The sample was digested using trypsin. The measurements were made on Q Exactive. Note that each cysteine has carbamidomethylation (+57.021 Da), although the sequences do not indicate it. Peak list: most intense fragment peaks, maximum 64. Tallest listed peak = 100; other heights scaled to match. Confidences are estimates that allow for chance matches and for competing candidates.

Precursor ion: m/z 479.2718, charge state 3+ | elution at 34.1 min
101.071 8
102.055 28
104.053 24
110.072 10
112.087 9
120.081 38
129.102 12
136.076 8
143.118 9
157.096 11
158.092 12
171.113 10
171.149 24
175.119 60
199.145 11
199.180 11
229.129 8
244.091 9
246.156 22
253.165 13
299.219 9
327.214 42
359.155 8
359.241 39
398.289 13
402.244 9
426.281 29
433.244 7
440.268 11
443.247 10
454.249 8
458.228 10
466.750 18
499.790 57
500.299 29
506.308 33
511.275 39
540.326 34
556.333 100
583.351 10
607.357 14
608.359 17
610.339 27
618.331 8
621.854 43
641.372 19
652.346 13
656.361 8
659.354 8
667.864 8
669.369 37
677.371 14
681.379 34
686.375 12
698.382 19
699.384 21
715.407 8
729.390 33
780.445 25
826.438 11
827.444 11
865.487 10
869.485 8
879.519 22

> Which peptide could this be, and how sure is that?
VGETAVVVAVGAAHR - near certain

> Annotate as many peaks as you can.
Imm-E 102.055, Imm-H 110.072, Imm-R-NH3 112.087, a2+ 129.102, b2+ 157.096, y1-NH3+ 158.092, y1+ 175.119, int GETA 359.155, y9++ 440.268, y4+ 454.249, b5+ 458.228, y5+ 511.275, y6+ 610.339, b7+ 656.361, y7+ 681.379, y8+ 780.445, y9+ 879.519